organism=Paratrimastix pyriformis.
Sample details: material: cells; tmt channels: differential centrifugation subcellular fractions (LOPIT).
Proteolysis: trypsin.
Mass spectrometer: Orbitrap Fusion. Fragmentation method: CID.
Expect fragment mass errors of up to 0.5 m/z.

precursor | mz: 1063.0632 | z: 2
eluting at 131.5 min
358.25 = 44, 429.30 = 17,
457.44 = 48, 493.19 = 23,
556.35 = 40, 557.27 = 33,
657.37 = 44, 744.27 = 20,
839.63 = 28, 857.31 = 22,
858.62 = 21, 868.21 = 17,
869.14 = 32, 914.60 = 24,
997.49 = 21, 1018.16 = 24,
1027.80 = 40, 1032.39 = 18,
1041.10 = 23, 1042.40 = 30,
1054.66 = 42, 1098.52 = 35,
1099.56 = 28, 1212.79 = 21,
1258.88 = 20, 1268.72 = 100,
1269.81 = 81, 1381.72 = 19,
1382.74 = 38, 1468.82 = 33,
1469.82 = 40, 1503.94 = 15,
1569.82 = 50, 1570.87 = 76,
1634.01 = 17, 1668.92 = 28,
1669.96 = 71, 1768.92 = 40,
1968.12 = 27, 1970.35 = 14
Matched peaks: b1 (358.25); a2 (429.30); b2 (457.44); y4 (493.19); b3 (556.35); b4 (657.37); b6-H2O (839.63); b7 (914.60); y8 (997.49); b8 (1027.80); y9 (1098.52); y9+i (1099.56); y11 (1268.72); y11+i (1269.81); y12 (1381.72); y13 (1468.82); b12 (1503.94); y14 (1569.82); y15 (1668.92)
First choice: [TMT6plex]-QVVTSLGLTEFVEC[Carbamidomethyl]SAR
Assignment confidence: 99%
Could also be: none
Formula: C89[13C]4H154N23[15N]O30S
Calculated mass: 2124.1088 Da
Cleavages seen: 11 of 16
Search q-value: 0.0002
Source protein: Rho-related protein rac1A (PAPYR_7226, A0ABQ8UJ44)
Precursor neutral mass: 2124.112 Da